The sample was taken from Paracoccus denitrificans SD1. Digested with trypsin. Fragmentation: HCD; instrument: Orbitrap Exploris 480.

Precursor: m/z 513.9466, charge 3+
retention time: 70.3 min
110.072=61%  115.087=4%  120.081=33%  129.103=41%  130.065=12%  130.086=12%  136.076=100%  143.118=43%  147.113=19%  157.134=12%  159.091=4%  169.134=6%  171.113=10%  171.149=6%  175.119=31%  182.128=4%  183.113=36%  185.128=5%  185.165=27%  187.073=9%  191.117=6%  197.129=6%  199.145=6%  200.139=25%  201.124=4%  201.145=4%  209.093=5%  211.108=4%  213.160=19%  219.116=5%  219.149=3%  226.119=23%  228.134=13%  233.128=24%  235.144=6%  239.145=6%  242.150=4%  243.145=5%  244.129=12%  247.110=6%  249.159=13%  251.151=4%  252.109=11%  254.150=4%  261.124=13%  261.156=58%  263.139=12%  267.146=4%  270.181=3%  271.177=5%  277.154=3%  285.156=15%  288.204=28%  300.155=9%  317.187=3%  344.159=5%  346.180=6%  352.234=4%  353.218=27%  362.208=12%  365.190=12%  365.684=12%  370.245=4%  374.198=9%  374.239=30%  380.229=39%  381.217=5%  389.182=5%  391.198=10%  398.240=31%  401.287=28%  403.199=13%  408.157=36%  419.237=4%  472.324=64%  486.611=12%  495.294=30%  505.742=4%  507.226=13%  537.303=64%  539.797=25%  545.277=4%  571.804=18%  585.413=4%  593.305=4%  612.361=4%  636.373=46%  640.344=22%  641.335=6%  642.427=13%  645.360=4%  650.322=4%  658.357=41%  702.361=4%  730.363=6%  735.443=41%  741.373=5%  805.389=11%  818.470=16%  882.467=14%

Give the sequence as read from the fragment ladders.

Precursor neutral mass is 1538.818 Da (m/z 513.9466, charge state 3+).

y-ion series, C-terminus onward, starting at 19.018 (water plus a proton):
y1 147.113: +128.095 = K
y2 261.156: +114.043 = N
y3 374.239: +113.083 = L/I
y4 537.303: +163.064 = Y
y5 636.373: +99.070 = V
y6 735.443: +99.070 = V
From the end of the y ladder to the whole peptide (MH+): 804.38 = a stretch that the mass alone does not identify

Stepping through the b ions from the N-terminus, beginning from a proton (1.007):
b2 228.134: +227.127 = a gap consistent with A + R, or L/I + N, or Q + V
b3 285.156: +57.022 = G
b4 398.240: +113.084 = L/I
b5 495.294: +97.054 = P
b6 658.357: +163.063 = Y
b7 805.389: +147.032 = M(+15.99)

Result: <227.127>GLPYM(+15.99)VVYLNK, incomplete where a mass is shown. Any L could be I.

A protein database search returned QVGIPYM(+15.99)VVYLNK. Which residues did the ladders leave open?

The gap of 227.127 is QV, calculated 227.127.
Total: 1538.817 Da calculated, 1538.818 Da from the precursor.

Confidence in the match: high, 99%
Peak annotations: 129.103: y1-H2O | 130.086: y1-NH3 | 136.076: imm(Y) | 143.118: internal GI-CO | 147.113: y1 | 171.113: internal GI | 171.149: internal VV-CO | 199.145: internal VV | 200.139: a2 | 201.145: a2 iso1 | 211.108: b2-NH3 | 219.116: internal M(+15.99)V-CO | 228.134: b2 | 233.128: internal PY-CO | 235.144: internal VY-CO | 243.145: y2-H2O | 244.129: y2-NH3 | 247.110: internal M(+15.99)V | 249.159: internal YL-CO | 261.124: internal PY | 261.156: y2 | 263.139: internal VY | 267.146: b3-H2O | 270.181: internal VGI | 277.154: internal YL | 285.156: b3 | 346.180: internal M(+15.99)VV | 362.208: internal VVY | 370.245: a4 | 374.239: y3 | 380.229: b4-H2O | 381.217: b4-NH3 | 391.198: internal YLN | 398.240: b4 | 408.157: internal PYM(+15.99) | 495.294: b5 | 507.226: internal PYM(+15.99)V | 537.303: y4 | 539.797: y9-CH4SO²⁺ | 571.804: y9²⁺ | 636.373: y5 | 640.344: b6-H2O | 641.335: b6-NH3 | 658.357: b6 | 735.443: y6 | 805.389: b7